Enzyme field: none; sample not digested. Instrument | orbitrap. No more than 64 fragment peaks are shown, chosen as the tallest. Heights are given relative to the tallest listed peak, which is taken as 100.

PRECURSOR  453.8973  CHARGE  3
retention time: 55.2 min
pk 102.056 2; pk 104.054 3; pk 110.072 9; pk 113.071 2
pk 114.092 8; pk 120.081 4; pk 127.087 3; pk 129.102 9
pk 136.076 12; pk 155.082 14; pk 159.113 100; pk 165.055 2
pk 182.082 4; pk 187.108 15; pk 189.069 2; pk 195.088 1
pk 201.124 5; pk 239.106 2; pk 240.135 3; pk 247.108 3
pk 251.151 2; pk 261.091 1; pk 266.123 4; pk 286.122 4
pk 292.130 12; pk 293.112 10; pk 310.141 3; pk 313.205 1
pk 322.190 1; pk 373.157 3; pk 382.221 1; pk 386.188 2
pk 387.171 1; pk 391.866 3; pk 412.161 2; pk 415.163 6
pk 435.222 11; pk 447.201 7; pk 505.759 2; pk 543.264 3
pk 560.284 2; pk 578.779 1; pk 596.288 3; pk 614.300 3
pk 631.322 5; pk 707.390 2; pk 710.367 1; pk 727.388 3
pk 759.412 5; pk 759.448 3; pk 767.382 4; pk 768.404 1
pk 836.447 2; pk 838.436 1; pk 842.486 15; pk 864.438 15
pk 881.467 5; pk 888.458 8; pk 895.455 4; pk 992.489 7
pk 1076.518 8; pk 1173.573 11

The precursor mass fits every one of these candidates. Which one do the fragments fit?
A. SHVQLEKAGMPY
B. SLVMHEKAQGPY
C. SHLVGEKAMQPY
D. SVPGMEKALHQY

D (SVPGMEKALHQY).

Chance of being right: 99%
Matched peaks: 159.113 -> a2+, 187.108 -> b2+, 155.082 -> internal PG, 136.076 -> Y immonium, 292.130 -> y2-H2O+, 1173.573 -> y10+, 293.112 -> y2-NH3+, 110.072 -> H immonium, 1076.518 -> y9+, 888.458 -> y7+, 447.201 -> y3+, 415.163 -> internal PGME, 759.412 -> y6+, 631.322 -> y5+, 286.122 -> internal PGM, 266.123 -> internal HQ, 182.082 -> y1+, 104.054 -> M immonium, 310.141 -> y2+, 127.087 -> internal PG-CO, 614.300 -> y5-NH3+, 543.264 -> internal PGMEK, 391.866 -> y10+++, 251.151 -> internal LH, 189.069 -> internal GM, 560.284 -> y4+, 102.056 -> E immonium, 322.190 -> internal ALH, 578.779 -> y10-NH3++, 261.091 -> internal ME